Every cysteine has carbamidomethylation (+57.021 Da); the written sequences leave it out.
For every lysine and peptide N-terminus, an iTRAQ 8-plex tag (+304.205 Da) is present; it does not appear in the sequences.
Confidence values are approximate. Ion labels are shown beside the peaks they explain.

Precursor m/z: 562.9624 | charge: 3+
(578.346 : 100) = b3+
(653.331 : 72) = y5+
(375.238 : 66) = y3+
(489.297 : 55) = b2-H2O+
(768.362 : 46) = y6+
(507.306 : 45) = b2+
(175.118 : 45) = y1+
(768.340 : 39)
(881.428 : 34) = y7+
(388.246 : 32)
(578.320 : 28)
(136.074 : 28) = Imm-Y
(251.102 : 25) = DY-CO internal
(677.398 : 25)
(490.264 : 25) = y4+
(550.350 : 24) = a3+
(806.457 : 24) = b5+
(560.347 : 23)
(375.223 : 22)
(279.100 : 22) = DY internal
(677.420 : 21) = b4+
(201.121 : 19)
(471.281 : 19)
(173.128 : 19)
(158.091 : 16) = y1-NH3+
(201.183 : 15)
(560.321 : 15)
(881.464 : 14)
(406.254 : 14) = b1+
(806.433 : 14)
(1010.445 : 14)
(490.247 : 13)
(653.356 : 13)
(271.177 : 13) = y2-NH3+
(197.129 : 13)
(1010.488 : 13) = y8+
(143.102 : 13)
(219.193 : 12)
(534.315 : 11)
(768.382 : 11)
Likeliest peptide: TTAVEIDYDSLR
Confidence: 0.99
Chemical formula: C66[13C]7H119N18[15N]O26
Theoretical neutral mass: 1685.8779 Da
From protein: SH3 domain-containing protein (FYB1, A0ABI8A5H9)
Location: 574-585
Order not shown by the fragments: S10-L11

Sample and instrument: Sampled organism(s): Felis catus. Recorded for this sample: time: 7 days post-infection. Proteins were subjected to digestion with trypsin. The data come from TripleTOF 5600.